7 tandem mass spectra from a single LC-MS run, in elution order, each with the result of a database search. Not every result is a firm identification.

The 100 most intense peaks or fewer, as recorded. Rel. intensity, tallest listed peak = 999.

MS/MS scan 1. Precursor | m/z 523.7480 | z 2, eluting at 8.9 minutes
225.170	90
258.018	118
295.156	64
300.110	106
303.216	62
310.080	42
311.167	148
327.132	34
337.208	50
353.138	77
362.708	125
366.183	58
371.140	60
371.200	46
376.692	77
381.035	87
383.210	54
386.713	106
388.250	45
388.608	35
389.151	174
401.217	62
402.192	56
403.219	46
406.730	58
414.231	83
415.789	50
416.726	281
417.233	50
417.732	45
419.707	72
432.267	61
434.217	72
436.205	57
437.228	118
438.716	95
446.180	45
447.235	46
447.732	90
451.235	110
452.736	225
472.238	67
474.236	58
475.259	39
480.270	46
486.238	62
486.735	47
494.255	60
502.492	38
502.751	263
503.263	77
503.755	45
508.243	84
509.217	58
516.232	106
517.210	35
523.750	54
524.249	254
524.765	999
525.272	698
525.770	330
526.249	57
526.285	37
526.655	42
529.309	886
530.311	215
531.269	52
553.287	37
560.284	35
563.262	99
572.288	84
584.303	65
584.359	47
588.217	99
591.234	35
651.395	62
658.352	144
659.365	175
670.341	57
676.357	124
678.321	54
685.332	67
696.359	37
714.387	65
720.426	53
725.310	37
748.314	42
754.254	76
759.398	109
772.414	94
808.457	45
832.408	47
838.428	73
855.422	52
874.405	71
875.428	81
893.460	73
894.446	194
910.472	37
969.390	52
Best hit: (+42.01)-MNTEPERK
Probability: 0.99
Modifications: acetylation on the N-terminus
Formula: C42H71N13O16S
Precursor error: -4.6 ppm
Bonds covered: 5 of 7
Fragment assignments: 303.216 y2, 371.140 b3-H2O, 371.200 y6-H2O 2+, 389.151 b3, 437.228 y7 2+, 523.750 precursor 2+, 529.309 y4, 530.311 y4 M+1, 658.352 y5, 759.398 y6, 855.422 y7-H2O

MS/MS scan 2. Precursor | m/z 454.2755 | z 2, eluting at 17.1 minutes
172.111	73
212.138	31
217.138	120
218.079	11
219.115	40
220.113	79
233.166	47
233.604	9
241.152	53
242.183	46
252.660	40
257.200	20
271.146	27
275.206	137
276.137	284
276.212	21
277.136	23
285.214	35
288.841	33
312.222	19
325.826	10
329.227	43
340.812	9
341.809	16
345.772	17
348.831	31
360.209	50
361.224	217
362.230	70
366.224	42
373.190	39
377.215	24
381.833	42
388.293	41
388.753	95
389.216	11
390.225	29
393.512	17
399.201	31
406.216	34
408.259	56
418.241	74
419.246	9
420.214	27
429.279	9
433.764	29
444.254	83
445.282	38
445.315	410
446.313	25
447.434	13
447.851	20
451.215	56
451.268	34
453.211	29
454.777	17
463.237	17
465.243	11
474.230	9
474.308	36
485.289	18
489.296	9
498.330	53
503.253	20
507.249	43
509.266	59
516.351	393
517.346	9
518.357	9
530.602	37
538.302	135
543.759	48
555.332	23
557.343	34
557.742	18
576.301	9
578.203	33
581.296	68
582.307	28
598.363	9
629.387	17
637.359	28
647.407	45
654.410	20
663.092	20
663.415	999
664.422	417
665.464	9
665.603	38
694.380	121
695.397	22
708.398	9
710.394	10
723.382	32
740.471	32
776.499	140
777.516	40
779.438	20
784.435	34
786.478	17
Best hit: MIFAGIKK
Probability: 0.75
Not ruled out: MIFAGLKK [0.25]
The I/L forms fit the peaks equally well.
Fragment assignments under the best match: 217.138 a2, 242.183 internal IK, 275.206 y2, 276.212 y2 M+1, 388.293 y3, 388.753 y7 2+, 389.216 internal IFAG, 445.315 y4, 463.237 b4, 516.351 y5, 663.415 y6, 664.422 y6 M+1, 776.499 y7

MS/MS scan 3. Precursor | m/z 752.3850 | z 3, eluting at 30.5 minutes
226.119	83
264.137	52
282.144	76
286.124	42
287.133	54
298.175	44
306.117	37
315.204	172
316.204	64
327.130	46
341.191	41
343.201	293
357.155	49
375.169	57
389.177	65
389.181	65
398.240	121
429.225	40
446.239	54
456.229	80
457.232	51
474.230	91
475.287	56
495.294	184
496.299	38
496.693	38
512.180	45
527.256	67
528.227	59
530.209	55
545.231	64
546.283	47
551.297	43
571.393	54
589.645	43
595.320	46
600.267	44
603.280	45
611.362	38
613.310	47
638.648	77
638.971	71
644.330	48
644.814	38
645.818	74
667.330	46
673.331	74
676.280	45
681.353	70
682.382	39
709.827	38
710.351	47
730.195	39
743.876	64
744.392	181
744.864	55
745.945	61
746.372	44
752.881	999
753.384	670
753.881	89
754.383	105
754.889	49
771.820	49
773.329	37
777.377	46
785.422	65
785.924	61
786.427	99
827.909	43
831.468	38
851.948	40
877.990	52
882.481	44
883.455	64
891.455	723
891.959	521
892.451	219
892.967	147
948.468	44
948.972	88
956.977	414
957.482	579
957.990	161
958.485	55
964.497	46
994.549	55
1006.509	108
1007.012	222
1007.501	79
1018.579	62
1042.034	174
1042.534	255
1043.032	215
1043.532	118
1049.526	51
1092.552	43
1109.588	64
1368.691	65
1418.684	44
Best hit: ATAVMPDGQFKDISLADYKGK
Probability: 0.99
Modifications: none
Formula: C100H159N25O32S
Precursor error: +1.2 ppm
Bonds covered: 10 of 20
Fragment assignments: 226.119 b3-H2O, 315.204 y3-NH3, 343.201 b4, 446.239 a5, 456.229 b5-H2O, 457.232 b5-H2O M+1, 474.230 b5, 495.294 y4, 496.299 y4 M+1, 545.231 internal PDGQF, 546.283 y10-H2O 2+, 673.331 internal PDGQFK, 681.353 y6, 746.372 precursor-H2O 3+, 785.422 y14 2+, 785.924 y14 2+ M+1, 786.427 y14 2+ M+2, 891.455 y16 2+, 891.959 y16 2+ M+1, 948.468 y17-NH3 2+, 948.972 y17-NH3 2+ M+1, 956.977 y17 2+, 957.482 y17 2+ M+1, 957.990 y17 2+ M+2, 958.485 y17 2+ M+3, 994.549 y9, 1006.509 y18 2+, 1007.012 y18 2+ M+1, 1042.034 y19 2+, 1042.534 y19 2+ M+1, 1043.032 y19 2+ M+2, 1043.532 y19 2+ M+3, 1092.552 y20 2+, 1109.588 y10

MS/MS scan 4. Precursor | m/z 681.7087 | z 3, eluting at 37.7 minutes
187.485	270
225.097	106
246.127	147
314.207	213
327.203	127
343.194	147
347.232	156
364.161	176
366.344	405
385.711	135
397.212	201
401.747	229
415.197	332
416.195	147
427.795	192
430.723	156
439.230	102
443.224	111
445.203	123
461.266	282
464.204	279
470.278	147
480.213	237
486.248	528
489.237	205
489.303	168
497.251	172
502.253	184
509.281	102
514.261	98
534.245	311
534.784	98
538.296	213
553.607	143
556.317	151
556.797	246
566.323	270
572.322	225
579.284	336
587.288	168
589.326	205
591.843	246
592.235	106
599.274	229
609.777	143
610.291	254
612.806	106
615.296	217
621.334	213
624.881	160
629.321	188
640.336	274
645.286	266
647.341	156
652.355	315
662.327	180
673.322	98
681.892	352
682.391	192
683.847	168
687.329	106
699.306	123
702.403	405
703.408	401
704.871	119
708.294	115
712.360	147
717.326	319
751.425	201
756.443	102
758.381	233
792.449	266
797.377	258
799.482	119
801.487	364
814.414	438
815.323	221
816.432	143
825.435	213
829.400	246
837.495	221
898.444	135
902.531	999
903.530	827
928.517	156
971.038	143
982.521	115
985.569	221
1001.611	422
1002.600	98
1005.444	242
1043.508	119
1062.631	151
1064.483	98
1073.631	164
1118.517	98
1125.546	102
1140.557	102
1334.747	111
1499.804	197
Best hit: NVIAETTGGQAVTVLQNTVK
Probability: 0.90
Modifications: none
Formula: C87H151N25O31
Precursor error: +1.7 ppm
Bonds covered: 8 of 19
Fragment assignments: 327.203 b3, 343.194 y6-NH3 2+, 347.232 y3, 461.266 y4, 509.281 b5-H2O, 589.326 y5, 591.843 y11-H2O 2+, 702.403 y6, 712.360 b7-NH3, 801.487 y7, 902.531 y8, 903.530 y8 M+1, 1001.611 y9, 1499.804 y15-NH3

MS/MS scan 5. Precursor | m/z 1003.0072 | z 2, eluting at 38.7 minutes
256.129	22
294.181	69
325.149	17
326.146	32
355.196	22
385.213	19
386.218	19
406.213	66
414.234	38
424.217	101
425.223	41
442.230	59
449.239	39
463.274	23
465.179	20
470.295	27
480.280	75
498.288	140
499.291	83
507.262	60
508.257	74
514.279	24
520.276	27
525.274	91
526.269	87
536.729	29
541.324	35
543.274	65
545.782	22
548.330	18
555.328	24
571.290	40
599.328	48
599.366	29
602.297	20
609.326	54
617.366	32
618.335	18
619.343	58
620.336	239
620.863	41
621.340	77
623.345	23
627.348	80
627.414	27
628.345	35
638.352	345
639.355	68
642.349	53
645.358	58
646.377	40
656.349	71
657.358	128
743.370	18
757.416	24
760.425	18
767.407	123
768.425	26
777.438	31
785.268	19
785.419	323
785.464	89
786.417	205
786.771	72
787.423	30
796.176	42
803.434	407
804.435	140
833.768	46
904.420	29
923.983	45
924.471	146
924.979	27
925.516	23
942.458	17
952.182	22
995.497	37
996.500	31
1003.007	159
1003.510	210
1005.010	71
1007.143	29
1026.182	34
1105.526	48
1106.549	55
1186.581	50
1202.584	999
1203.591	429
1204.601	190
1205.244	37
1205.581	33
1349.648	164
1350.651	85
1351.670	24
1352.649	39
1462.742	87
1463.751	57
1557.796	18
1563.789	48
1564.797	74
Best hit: SAPSVTLFPPSTEELSTNK
Probability: 0.90
Modifications: none
Formula: C88H141N21O32
Precursor error: -2.6 ppm
Bonds covered: 8 of 18
Fragment assignments: 256.129 b3, 325.149 b4-H2O, 355.196 internal APSV, 414.234 a5, 424.217 b5-H2O, 425.223 b5-H2O M+1, 442.230 b5, 449.239 y4, 525.274 b6-H2O, 543.274 b6, 638.352 b7-H2O, 639.355 b7-H2O M+1, 645.358 internal PSVTLF, 656.349 b7, 785.419 b8-H2O, 786.417 b8-H2O M+1, 787.423 b8-H2O M+2, 803.434 b8, 804.435 b8 M+1, 904.420 y8-NH3, 923.983 y17 2+, 1003.007 precursor 2+, 1003.510 precursor 2+ M+1, 1105.526 y10, 1202.584 y11, 1203.591 y11 M+1, 1204.601 y11 M+2, 1349.648 y12, 1350.651 y12 M+1, 1462.742 y13, 1463.751 y13 M+1, 1563.789 y14, 1564.797 y14 M+1

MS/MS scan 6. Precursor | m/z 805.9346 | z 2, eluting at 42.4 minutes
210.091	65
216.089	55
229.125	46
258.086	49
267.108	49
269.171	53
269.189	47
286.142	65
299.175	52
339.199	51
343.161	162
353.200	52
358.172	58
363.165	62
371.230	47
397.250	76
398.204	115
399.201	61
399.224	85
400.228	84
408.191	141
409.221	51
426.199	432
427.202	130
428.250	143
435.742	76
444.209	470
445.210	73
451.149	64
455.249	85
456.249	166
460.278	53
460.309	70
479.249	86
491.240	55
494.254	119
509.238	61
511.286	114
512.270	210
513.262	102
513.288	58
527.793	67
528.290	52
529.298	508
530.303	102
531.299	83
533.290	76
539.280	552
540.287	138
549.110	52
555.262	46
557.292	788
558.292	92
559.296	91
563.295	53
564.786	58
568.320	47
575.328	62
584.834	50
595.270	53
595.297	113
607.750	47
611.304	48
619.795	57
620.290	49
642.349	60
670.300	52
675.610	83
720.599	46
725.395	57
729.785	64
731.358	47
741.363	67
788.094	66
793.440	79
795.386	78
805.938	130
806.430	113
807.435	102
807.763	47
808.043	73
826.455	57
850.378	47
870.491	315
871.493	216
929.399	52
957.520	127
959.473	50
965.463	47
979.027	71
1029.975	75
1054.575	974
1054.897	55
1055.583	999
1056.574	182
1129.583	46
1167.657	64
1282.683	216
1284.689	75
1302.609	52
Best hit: TGGLDLPSPPTDSLLK
Probability: 0.90
Modifications: none
Formula: C71H119N17O25
Precursor error: -1.0 ppm
Bonds covered: 7 of 15
Fragment assignments: 343.161 internal GGLD, 399.224 internal GLDL, 426.199 b5-H2O, 427.202 b5-H2O M+1, 435.742 y8 2+, 444.209 b5, 445.210 b5 M+1, 460.309 y4, 527.793 y10 2+, 528.290 y10 2+ M+1, 529.298 a6, 530.303 a6 M+1, 539.280 b6-H2O, 540.287 b6-H2O M+1, 557.292 b6, 558.292 b6 M+1, 575.328 y5, 595.270 internal PSPPTD, 611.304 internal PPTDSL, 741.363 b8, 870.491 y8, 871.493 y8 M+1, 957.520 y9, 1054.575 y10, 1055.583 y10 M+1, 1167.657 y11, 1282.683 y12

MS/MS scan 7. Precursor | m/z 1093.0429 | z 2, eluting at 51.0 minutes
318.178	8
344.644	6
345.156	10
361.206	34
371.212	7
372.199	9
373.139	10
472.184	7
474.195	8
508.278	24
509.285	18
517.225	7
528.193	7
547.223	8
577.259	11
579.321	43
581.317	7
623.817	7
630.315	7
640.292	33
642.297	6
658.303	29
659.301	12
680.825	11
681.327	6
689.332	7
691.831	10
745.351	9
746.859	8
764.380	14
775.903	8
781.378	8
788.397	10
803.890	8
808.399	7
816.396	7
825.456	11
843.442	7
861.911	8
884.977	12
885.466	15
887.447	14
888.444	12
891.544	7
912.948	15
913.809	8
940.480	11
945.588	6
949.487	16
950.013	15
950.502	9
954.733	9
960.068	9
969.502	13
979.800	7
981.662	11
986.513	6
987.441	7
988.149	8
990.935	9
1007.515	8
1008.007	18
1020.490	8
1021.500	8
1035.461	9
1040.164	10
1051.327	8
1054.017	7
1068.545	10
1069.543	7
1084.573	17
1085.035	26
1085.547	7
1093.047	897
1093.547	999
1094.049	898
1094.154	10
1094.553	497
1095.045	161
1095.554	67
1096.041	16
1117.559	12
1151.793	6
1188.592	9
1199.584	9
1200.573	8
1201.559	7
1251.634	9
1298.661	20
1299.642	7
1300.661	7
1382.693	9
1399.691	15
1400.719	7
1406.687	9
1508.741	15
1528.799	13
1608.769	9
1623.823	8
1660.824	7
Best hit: ATDEQLKTVMENFVAFVDK
Probability: 0.99
Modifications: none
Formula: C97H153N23O32S
Precursor error: -2.8 ppm
Bonds covered: 11 of 18
Fragment assignments: 361.206 y3, 373.139 internal DEQ, 508.278 y4, 528.193 b5-NH3, 579.321 y5, 630.315 a6, 640.292 b6-H2O, 658.303 b6, 659.301 b6 M+1, 680.825 b12 2+, 681.327 b12 2+ M+1, 691.831 y12-NH3 2+, 745.351 b13-H2O 2+, 803.890 b14 2+, 825.456 y7, 884.977 y15 2+, 887.447 b8, 888.444 b8 M+1, 912.948 b16 2+, 940.480 y16-H2O 2+, 949.487 y16 2+, 969.502 b9-NH3, 986.513 b9, 1068.545 y9, 1069.543 y9 M+1, 1093.047 precursor 2+, 1093.547 precursor 2+ M+1, 1094.049 precursor 2+ M+2, 1094.553 precursor 2+ M+3, 1117.559 b10, 1199.584 y10, 1298.661 y11, 1382.693 y12-NH3, 1399.691 y12, 1623.823 y14-NH3, 1660.824 b15-NH3

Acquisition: Organism: Ovis aries. Proteomic profiling of biodegradable small-diameter tissue-engineered vascular grafts explanted from the sheep carotid artery after long-term implantation, to find molecular signatures of graft remodelling or failure. Grafts are compared with intact contralateral carotid arteries from the same animals. The protease here was trypsin. The mass spectrometer used for acquisition was timsTOF Pro.